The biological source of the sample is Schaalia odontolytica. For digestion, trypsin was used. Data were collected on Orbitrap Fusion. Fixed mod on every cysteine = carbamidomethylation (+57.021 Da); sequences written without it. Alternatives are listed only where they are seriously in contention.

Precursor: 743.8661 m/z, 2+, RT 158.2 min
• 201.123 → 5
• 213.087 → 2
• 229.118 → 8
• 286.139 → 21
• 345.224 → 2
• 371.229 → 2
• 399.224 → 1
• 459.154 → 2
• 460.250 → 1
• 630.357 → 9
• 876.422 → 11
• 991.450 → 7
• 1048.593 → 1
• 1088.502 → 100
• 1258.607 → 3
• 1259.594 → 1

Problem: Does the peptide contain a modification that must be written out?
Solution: Modifications to report: none.

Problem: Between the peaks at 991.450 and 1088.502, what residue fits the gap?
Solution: The gap equals 97.052 and corresponds to proline (P), which has a residue mass of 97.053.

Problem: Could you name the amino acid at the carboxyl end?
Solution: R = arginine.

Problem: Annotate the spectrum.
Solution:
y10	1088.502
b3	286.139
y8	876.422
y6	630.357
b2	229.118
y9	991.450
a2	201.123
y12	1258.607
y3	345.224
a4	371.229
int. PD	213.087
int. PDMD	459.154
b4	399.224
y4	460.250

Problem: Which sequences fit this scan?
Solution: DLGLPDMDGLDVAR
Probability correct: 99%
Could also be: none

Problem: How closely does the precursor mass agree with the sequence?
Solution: With a calculated m/z of 743.8639, the error comes to +2.9 ppm.

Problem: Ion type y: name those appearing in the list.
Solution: y3, y4, y6, y8, y9, y10 and y12.

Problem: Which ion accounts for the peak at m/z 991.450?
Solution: The ion observed at m/z 991.450 is y9. It represents the last 9 residues (DMDGLDVAR), charge 1+.

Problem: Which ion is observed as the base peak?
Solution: m/z 1088.502 is identified as y10, representing the last 10 residues (PDMDGLDVAR), charge 1+.